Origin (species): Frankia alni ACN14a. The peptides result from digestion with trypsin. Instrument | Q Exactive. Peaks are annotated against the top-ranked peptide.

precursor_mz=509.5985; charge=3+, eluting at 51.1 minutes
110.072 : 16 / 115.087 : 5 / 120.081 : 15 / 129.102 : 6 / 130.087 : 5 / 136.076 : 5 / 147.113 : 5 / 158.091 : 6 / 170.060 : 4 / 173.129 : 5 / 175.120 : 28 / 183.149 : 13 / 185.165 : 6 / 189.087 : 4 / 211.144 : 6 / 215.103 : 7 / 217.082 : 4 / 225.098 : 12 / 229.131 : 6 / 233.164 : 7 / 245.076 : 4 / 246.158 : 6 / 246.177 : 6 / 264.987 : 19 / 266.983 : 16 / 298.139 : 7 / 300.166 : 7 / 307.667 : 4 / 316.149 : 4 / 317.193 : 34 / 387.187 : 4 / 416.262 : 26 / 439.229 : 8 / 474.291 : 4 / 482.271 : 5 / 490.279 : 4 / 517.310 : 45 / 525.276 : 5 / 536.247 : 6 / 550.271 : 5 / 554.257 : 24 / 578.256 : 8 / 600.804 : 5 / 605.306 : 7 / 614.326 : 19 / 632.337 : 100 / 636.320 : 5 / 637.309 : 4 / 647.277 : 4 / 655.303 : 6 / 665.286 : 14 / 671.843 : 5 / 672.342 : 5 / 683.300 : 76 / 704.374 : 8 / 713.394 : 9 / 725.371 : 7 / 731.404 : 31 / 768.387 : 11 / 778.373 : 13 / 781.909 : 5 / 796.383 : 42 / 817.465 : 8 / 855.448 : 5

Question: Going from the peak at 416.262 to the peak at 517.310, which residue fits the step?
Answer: The gap is 101.048, which matches threonine (T), residue mass 101.048.

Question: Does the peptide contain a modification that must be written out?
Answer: No modification to report.

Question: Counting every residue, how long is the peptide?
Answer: The peptide is 14 residues long.

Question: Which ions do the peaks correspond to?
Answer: y1 +R at 175.120 | y2 +A at 246.158 | y3 +A at 317.193 | y4 +V at 416.262 | y5 +T at 517.310 | y6 +D at 632.337 | y7 +V at 731.404 | b2 +HS at 225.098 | b4 +TL at 439.229 | b5 +D at 554.257 | b6 +E at 683.300 | b7 +L at 796.383 | y1-17 at 158.091 | y2-17 at 229.131 | y3-17 at 300.166 | y6-18 at 614.326 | y6-18^2 at 307.667 | y7-18 at 713.394 | b5-18 at 536.247 | b6-18 at 665.286 | b7-18 at 778.373 | a6 at 655.303 | a7 at 768.387 | internal-ST at 189.087 | internal-VD at 215.103 | internal-DT at 217.082 | internal-DE at 245.076 | internal-VDT-18 at 298.139 | internal-VDT at 316.149 | internal-DTVA at 387.187 | immonium H at 110.072

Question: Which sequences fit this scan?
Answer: HSTLDELVDTVAAR
Conf.: very strong, 99%
Close rivals: none

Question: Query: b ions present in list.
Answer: b2, b4, b5, b6 and b7.

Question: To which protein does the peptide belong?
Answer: ATP-dependent DNA helicase (FRAAL3805, Q0RJ65), residues 401 to 414.